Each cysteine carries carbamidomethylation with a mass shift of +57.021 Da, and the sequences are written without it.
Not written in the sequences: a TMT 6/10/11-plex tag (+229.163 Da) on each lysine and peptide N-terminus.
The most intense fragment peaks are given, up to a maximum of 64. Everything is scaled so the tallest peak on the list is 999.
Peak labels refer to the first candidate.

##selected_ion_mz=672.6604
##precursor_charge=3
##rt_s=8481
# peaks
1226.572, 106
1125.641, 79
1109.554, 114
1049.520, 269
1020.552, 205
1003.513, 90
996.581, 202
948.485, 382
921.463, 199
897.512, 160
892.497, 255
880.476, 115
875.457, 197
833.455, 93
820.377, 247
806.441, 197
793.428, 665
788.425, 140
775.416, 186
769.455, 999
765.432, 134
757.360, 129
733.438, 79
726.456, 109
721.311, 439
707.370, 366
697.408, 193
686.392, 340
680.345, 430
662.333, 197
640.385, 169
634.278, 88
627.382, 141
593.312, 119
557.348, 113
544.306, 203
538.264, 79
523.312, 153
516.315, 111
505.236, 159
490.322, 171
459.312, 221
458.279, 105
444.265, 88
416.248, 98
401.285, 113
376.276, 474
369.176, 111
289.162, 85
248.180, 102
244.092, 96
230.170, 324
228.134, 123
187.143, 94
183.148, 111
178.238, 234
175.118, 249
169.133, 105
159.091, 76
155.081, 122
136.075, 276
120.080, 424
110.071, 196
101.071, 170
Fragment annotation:
101.071	immonium Q
120.080	immonium F
136.075	immonium Y
159.091	immonium W
175.118	y1
230.170	tag ion
244.092	EGG internal
289.162	y3
416.248	b1
505.236	y5
516.315	a2
544.306	b2
634.278	y6
707.370	b3
721.311	y7
788.425	b4-H2O
806.441	b4
820.377	y8
921.463	b5
1049.520	b6
Possible peptides:
1) WQYVDQFVSESEGGR (prob. 99%)
Modified residues: only the fixed ones
Chemical formula: C87[13C]4H131N22[15N]O29
Intensity explained: 33%
Backbone bonds with an ion: 12 of 14
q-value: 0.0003
Source protein: PDZ domain-containing protein (USH1C, A0ABI7XVH8)
Protein positions: 182-196
Precursor neutral mass: 2014.959 Da

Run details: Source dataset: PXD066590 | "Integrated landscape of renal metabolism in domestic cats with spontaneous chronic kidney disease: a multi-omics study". Material from Felis catus was analysed. Conditions of this sample: material: kidney cortex. Proteolysis: trypsin. Instrument of acquisition: Orbitrap Fusion Lumos.